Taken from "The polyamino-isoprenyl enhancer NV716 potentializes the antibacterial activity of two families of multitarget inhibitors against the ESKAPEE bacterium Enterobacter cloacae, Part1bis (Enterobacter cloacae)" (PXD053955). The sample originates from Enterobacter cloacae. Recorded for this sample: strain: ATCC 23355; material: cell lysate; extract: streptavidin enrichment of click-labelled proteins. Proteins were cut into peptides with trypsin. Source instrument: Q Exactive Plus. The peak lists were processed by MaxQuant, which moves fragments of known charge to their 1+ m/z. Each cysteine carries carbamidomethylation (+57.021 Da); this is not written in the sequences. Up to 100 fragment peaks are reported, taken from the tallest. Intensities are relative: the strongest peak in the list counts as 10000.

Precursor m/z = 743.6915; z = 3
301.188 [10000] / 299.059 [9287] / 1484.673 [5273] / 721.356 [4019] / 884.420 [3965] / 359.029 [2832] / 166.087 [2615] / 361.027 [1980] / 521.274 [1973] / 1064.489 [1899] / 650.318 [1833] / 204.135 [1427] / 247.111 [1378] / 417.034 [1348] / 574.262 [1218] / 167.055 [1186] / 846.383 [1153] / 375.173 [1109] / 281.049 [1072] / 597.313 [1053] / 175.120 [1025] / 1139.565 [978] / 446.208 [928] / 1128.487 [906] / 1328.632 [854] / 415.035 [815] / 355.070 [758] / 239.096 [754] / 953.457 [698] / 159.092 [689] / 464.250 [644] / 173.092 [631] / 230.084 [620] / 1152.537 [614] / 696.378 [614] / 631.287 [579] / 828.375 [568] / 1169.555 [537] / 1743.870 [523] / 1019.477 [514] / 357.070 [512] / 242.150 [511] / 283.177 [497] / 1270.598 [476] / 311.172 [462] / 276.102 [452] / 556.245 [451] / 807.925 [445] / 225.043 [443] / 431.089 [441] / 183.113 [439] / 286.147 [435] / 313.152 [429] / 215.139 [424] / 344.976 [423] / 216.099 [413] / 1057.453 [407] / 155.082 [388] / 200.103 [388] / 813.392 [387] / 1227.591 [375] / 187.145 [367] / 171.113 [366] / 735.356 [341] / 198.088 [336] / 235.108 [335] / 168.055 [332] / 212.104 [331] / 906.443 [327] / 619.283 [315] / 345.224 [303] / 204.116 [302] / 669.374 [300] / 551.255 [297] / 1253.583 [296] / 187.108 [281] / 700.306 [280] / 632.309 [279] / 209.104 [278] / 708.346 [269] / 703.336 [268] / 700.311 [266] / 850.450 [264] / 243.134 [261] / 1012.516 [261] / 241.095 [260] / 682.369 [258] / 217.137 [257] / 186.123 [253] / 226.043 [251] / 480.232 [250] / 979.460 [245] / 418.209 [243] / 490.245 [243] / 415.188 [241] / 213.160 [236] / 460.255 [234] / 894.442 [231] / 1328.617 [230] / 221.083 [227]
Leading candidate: VM[Oxidation]QAQGSQLTNK[Carbamyl]YAEGYPGK (0.90)
Mods: oxidation on M2 and carbamylation on K12 | Chemical formula: C95H149N27O33S | Calculated monoisotopic mass: 2228.0532 Da | Intensity explained: 40% | Backbone bonds with an ion: 15 of 19 | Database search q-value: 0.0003
Peak annotations:
m/z 183.113: b2-CH4SO
m/z 186.123: y2-H2O
m/z 187.108: y2-NH3
m/z 204.135: y2
m/z 247.111: b2
m/z 283.177: y3-H2O
m/z 301.188: y3
m/z 311.172: b3-CH4SO
m/z 375.173: b3
m/z 446.208: b4
m/z 464.250: y4
m/z 521.274: y5
m/z 574.262: b5
m/z 631.287: b6
m/z 632.309: y6-H2O
m/z 650.318: y6
m/z 700.306: b7-H2O
m/z 703.336: y7-H2O
m/z 721.356: y7
m/z 828.375: b8-H2O
m/z 846.383: b8
m/z 884.420: y8
m/z 1152.537: y10-NH3
m/z 1169.555: y10
m/z 1253.583: y11-NH3
m/z 1270.598: y11
m/z 1328.632: b12-NH3